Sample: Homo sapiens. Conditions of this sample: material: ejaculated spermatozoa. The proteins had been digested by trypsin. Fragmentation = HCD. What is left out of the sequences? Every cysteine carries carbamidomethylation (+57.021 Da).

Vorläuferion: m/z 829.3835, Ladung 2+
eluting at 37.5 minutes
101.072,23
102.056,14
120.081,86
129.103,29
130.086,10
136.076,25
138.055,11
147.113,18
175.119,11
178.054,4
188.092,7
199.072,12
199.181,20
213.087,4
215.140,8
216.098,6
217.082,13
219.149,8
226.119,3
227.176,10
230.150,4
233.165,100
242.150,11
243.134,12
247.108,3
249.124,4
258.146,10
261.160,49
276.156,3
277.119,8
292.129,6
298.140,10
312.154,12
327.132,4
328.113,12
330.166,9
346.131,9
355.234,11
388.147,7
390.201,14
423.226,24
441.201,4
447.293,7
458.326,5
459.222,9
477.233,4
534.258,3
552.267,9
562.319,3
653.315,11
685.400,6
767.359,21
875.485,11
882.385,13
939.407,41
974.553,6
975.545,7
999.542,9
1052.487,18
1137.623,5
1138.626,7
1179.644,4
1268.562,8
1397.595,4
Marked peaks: 102.056 is Imm-E | 120.081 is Imm-F | 129.103 is y_1-H2O | 130.086 is y_1-NH3 | 147.113 is y_1 | 199.072 is int. ES-H2O | 215.140 is int. LE-CO | 216.098 is int. NT | 217.082 is int. ES | 233.165 is a_2 | 243.134 is int. LE | 249.124 is int. EF-CO | 258.146 is y_2-H2O | 261.160 is b_2 | 276.156 is y_2 | 277.119 is int. EF | 312.154 is int. LES-H2O | 330.166 is int. LES | 388.147 is int. GN[Deamidated]NT | 390.201 is b_3 | 423.226 is y_3 | 459.222 is b_4-H2O | 477.233 is b_4 | 534.258 is y_4-H2O | 552.267 is y_4 | 653.315 is y_5 | 767.359 is y_6 | 882.385 is y_7 | 939.407 is y_8 | 1052.487 is y_9 | 1268.562 is y_11 | 1397.595 is y_12
Proposed peptide: FLESEIGN[Deamidated]NTEFEK
Confidence: high, 95%
Other contenders: -
Modifications: deamidation on N8
Mass error: +0.3 ppm
Protein match: Coiled-coil domain-containing protein 39 (CCDC39, Q9UFE4)
Organism: Homo sapiens
Probable second peptide in the scan: ILQYYVAELDATKK, charge 2, m/z 827.96; its peaks: 227.176 is b_2 | 355.234 is b_3 | 447.293 is y_4 | 562.319 is y_5 | 875.485 is y_8 | 974.553 is y_9 | 1137.623 is y_10